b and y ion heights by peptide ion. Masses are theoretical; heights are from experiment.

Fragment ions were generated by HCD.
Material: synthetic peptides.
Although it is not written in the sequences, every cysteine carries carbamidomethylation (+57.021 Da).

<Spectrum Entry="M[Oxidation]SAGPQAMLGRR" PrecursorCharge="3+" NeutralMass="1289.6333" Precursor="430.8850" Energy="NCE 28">
<peak_list>
  <pt mass_to_charge="493.272" rel="10000" assignment="y9 2+"/>
  <pt mass_to_charge="528.790" rel="7896" assignment="y10 2+"/>
  <pt mass_to_charge="464.761" rel="7104" assignment="y8 2+"/>
  <pt mass_to_charge="572.306" rel="6035" assignment="y11 2+"/>
  <pt mass_to_charge="175.119" rel="1558" assignment="y1"/>
  <pt mass_to_charge="416.235" rel="1302" assignment="y7 2+"/>
  <pt mass_to_charge="352.205" rel="1246" assignment="y6 2+"/>
  <pt mass_to_charge="235.075" rel="1145" assignment="b2"/>
  <pt mass_to_charge="306.112" rel="384" assignment="b3"/>
  <pt mass_to_charge="316.687" rel="377" assignment="y5 2+"/>
  <pt mass_to_charge="388.242" rel="268" assignment="y3"/>
  <pt mass_to_charge="703.403" rel="179" assignment="y6"/>
  <pt mass_to_charge="501.326" rel="171" assignment="y4"/>
  <pt mass_to_charge="632.366" rel="139" assignment="y5"/>
  <pt mass_to_charge="251.166" rel="99" assignment="y4 2+"/>
</peak_list>
</Spectrum>

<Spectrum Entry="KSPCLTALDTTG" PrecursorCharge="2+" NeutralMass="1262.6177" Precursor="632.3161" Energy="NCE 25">
<peak_list>
  <pt mass_to_charge="177.087" rel="10000" assignment="y2"/>
  <pt mass_to_charge="986.498" rel="8398" assignment="b9"/>
  <pt mass_to_charge="586.302" rel="8120" assignment="b5"/>
  <pt mass_to_charge="1087.545" rel="7651" assignment="b10"/>
  <pt mass_to_charge="871.471" rel="6382" assignment="b8"/>
  <pt mass_to_charge="544.276" rel="6030" assignment="b10 2+"/>
  <pt mass_to_charge="758.387" rel="4241" assignment="b7"/>
  <pt mass_to_charge="687.349" rel="2681" assignment="b6"/>
  <pt mass_to_charge="278.135" rel="2507" assignment="y3"/>
  <pt mass_to_charge="577.283" rel="2218" assignment="y6"/>
  <pt mass_to_charge="216.134" rel="1744" assignment="b2"/>
  <pt mass_to_charge="493.752" rel="1718" assignment="b9 2+"/>
  <pt mass_to_charge="393.162" rel="1389" assignment="y4"/>
  <pt mass_to_charge="594.800" rel="1376" assignment="b11 2+"/>
  <pt mass_to_charge="678.330" rel="1185" assignment="y7"/>
  <pt mass_to_charge="1048.498" rel="1171" assignment="y10"/>
  <pt mass_to_charge="473.218" rel="970" assignment="b4"/>
  <pt mass_to_charge="436.239" rel="875" assignment="b8 2+"/>
  <pt mass_to_charge="506.246" rel="825" assignment="y5"/>
  <pt mass_to_charge="379.697" rel="256" assignment="b7 2+"/>
</peak_list>
</Spectrum>

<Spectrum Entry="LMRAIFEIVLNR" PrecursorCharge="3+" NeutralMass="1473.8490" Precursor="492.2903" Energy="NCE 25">
<peak_list>
  <pt mass_to_charge="501.314" rel="10000" assignment="y4"/>
  <pt mass_to_charge="861.465" rel="7661" assignment="b7"/>
  <pt mass_to_charge="402.246" rel="7007" assignment="y3"/>
  <pt mass_to_charge="614.398" rel="4766" assignment="y5"/>
  <pt mass_to_charge="974.549" rel="2383" assignment="b8"/>
  <pt mass_to_charge="431.236" rel="2014" assignment="b7 2+"/>
  <pt mass_to_charge="585.354" rel="1786" assignment="b5"/>
  <pt mass_to_charge="289.162" rel="1058" assignment="y2"/>
  <pt mass_to_charge="732.423" rel="978" assignment="b6"/>
  <pt mass_to_charge="251.161" rel="950" assignment="y4 2+"/>
  <pt mass_to_charge="743.441" rel="848" assignment="y6"/>
  <pt mass_to_charge="487.778" rel="725" assignment="b8 2+"/>
  <pt mass_to_charge="175.119" rel="707" assignment="y1"/>
  <pt mass_to_charge="615.870" rel="554" assignment="y10 2+"/>
</peak_list>
</Spectrum>

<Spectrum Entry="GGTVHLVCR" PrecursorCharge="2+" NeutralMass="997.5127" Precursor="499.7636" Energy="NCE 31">
<peak_list>
  <pt mass_to_charge="684.361" rel="10000" assignment="y5"/>
  <pt mass_to_charge="342.684" rel="7920" assignment="y5 2+"/>
  <pt mass_to_charge="547.302" rel="7178" assignment="y4"/>
  <pt mass_to_charge="434.218" rel="4294" assignment="y3"/>
  <pt mass_to_charge="216.098" rel="2573" assignment="b3"/>
  <pt mass_to_charge="783.429" rel="1322" assignment="y6"/>
  <pt mass_to_charge="452.225" rel="1231" assignment="b5"/>
  <pt mass_to_charge="392.218" rel="1130" assignment="y6 2+"/>
  <pt mass_to_charge="335.150" rel="1007" assignment="y2"/>
  <pt mass_to_charge="175.119" rel="941" assignment="y1"/>
  <pt mass_to_charge="565.309" rel="862" assignment="b6"/>
  <pt mass_to_charge="471.253" rel="645" assignment="y8 2+"/>
  <pt mass_to_charge="442.742" rel="629" assignment="y7 2+"/>
  <pt mass_to_charge="664.378" rel="500" assignment="b7"/>
  <pt mass_to_charge="315.166" rel="196" assignment="b4"/>
</peak_list>
</Spectrum>